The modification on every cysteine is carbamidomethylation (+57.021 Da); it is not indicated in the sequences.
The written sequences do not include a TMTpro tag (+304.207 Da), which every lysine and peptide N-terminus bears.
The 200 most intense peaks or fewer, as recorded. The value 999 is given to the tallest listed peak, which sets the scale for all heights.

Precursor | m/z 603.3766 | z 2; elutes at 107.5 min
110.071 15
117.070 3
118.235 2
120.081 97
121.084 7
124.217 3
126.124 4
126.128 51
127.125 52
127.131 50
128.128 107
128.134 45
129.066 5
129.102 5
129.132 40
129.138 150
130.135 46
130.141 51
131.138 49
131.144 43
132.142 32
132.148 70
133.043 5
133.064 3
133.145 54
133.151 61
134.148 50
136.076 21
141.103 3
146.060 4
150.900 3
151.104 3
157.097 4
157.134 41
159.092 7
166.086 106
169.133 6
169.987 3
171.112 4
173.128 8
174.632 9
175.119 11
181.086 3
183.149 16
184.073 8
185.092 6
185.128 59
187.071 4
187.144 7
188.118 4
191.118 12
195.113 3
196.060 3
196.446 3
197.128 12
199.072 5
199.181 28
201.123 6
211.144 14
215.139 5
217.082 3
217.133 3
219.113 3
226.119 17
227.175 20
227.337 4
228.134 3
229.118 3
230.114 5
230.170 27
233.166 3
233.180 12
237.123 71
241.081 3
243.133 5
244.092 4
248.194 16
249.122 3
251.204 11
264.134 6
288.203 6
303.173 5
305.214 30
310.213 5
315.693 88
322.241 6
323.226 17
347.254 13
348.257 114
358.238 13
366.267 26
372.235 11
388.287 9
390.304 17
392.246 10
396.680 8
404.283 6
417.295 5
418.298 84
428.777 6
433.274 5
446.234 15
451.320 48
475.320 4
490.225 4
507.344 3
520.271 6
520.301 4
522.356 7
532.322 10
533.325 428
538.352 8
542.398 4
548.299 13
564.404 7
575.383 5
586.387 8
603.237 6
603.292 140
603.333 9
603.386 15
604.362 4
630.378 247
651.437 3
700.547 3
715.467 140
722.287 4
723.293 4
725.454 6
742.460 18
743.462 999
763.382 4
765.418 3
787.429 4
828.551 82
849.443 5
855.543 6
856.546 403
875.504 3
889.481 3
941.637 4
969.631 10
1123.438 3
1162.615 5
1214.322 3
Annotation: 166.09 is y1 +F; 237.12 is y2 +A; 418.30 is b1 +L; 533.33 is b2 +D; 630.38 is b3 +P; 743.46 is b4 +L; 856.55 is b5 +I; 969.63 is b6 +I; 219.11 is y2-H2O; 725.45 is b4-H2O; 390.30 is a1; 715.47 is a4; 828.55 is a5; 941.64 is a6; 157.13 is internal-IA-CO; 183.15 is internal-PL-CO; 185.13 is internal-IA; 199.18 is internal-LI-CO; 211.14 is internal-PL; 227.18 is internal-LI; 120.08 is Imm-F; 305.21 is tag ion; 126.12 is reporter; 126.13 is reporter; 127.13 is reporter; 127.13 is reporter; 128.13 is reporter; 128.13 is reporter; 129.13 is reporter; 129.14 is reporter; 130.14 is reporter; 130.14 is reporter; 131.14 is reporter; 131.14 is reporter; 132.14 is reporter; 132.15 is reporter; 133.15 is reporter; 133.15 is reporter; 134.15 is reporter; 121.08 is Imm-F isotope
Matches: {"LDPLIIAF": 0.99}
Mods: only the fixed ones; Elemental formula: C53[13C]7H97N9[15N]2O14; Monoisotopic mass: 1204.7392 Da; Intensity explained: 78%; Backbone bonds with an ion: 7 of 7; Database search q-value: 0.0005; Observed mass: 1204.739 Da

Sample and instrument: The sample was obtained from Rattus norvegicus. The sample: material: hippocampus; time: young adult (8 weeks old at start); tmt mix: ethanol gavage and water gavage rats; fraction: 10. Digestion protease: trypsin. The experiment used Q Exactive HF as its mass spectrometer.